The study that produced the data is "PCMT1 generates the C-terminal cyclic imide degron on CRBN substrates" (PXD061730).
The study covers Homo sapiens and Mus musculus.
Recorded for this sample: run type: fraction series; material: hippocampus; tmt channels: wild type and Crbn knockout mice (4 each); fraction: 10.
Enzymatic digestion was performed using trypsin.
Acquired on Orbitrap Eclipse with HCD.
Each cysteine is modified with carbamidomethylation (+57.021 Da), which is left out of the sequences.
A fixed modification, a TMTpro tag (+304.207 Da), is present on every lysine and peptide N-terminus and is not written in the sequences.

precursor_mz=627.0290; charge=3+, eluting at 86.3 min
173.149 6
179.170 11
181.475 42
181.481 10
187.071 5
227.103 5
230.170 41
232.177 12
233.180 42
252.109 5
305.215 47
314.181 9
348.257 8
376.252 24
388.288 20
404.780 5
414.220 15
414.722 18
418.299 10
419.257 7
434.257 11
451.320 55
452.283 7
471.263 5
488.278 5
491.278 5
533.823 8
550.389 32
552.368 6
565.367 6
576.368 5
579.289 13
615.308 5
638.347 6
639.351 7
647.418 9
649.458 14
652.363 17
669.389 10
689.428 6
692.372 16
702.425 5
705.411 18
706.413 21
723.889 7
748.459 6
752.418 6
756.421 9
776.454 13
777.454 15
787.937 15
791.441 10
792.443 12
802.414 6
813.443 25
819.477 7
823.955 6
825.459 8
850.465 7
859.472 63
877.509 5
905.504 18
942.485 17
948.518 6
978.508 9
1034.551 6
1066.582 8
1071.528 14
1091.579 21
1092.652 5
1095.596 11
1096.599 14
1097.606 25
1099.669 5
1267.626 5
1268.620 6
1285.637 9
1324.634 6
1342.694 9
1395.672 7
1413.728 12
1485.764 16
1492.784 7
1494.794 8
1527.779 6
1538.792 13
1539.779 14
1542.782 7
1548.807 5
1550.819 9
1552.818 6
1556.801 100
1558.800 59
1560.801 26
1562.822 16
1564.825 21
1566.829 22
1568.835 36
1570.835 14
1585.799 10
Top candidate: AKEEGSW(diox)K, possible
Observed mass: 1878.065 Da
What each peak is: 305.215 is tag ion | 348.257 is a1 | 376.252 is b1 | 404.780 is b2^2 | 451.320 is y1 | 533.823 is b4^2 | 652.363 is y2-NH3 | 669.389 is y2 | 752.418 is y7^2 | 756.421 is y3 | 813.443 is y4 | 942.485 is y5 | 1071.528 is y6